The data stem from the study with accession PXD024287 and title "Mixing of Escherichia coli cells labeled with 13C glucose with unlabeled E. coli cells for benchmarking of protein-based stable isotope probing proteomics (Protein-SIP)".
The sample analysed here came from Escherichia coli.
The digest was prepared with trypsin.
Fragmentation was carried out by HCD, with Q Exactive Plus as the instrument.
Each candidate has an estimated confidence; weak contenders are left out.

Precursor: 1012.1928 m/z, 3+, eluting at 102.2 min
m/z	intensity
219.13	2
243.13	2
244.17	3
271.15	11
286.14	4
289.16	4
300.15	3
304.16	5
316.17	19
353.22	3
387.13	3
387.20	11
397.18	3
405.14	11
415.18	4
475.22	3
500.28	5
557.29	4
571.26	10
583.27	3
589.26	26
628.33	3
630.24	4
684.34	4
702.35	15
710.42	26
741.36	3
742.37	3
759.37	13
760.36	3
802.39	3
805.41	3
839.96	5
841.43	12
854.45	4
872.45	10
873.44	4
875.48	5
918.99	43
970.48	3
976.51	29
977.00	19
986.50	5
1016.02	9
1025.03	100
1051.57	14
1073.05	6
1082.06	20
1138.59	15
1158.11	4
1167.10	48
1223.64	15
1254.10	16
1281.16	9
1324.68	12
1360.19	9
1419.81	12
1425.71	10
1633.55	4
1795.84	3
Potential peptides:
  AIMASDLGLNPN(deam)SAGSDIRVPLPPLTEER (confidence 99%)
Share of listed intensity explained: 82%
Backbone bonds with an ion: 17 of 28
Precursor neutral mass: 3033.557 Da
Residues whose order the peaks leave open: A1-I2, G15-D17, I18-V20, P21-L22, P23-E27, E28-R29
Annotation: 1025.03 = y19^2+ | 1167.10 = y22^2+ | 918.99 = y17^2+ | 976.51 = y18^2+ | 589.26 = b6 | 710.42 = y12^2+ | 1082.06 = y20^2+ | 316.17 = b3 | 1223.64 = y23^2+ | 1138.59 = y21^2+ | 702.35 = b7 | 1051.57 = y9 | 759.37 = b8 | 1419.81 = y12 | 1324.68 = y25^2+ | 841.43 = y7 | 387.20 = b4 | 405.14 = internal MASD | 571.26 = b6-18 | 872.45 = b9 | 1425.71 = y27^2+ | 1016.02 = y19-18^2+ | 1360.19 = y26^2+ | 1281.16 = y24^2+ | 1073.05 = y20-18^2+ | 875.48 = y16^2+ | 839.96 = y15^2+ | 304.16 = y2 | 986.50 = b10 | 854.45 = b9-18 | 684.34 = b7-18 | 1158.11 = y22-18^2+ | 286.14 = internal DLG | 741.36 = b8-18